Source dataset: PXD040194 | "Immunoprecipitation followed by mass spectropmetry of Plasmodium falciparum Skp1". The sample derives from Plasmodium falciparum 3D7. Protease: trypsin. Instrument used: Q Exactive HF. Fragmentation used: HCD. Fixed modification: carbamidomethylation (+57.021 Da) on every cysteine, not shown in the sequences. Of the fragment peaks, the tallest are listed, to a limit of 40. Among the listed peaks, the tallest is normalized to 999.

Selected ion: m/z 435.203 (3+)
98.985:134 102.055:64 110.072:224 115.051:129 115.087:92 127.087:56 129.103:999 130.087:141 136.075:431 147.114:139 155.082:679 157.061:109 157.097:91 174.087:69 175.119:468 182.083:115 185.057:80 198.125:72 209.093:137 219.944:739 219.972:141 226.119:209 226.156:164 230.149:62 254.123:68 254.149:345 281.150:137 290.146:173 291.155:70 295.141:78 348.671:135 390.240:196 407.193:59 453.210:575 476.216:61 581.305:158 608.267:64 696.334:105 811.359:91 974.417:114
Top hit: SNKYDDKYDR (0.99)
Theoretical neutral mass: 1302.5840 Da
Cleavages seen: 7 of 9
Protein's organism: Plasmodium falciparum
Residues whose order the peaks leave open: S1-K3
Fragment ions: imm. Y at 136.075 | a2 at 174.087 | y1 at 175.119 | b2-NH3 at 185.057 | y2 at 290.146 | y4++ at 291.155 | y5++ at 348.671 | internal-KYD at 407.193 | y3 at 453.210 | b4-NH3 at 476.216 | y4 at 581.305 | b5 at 608.267 | y5 at 696.334 | y6 at 811.359 | y7 at 974.417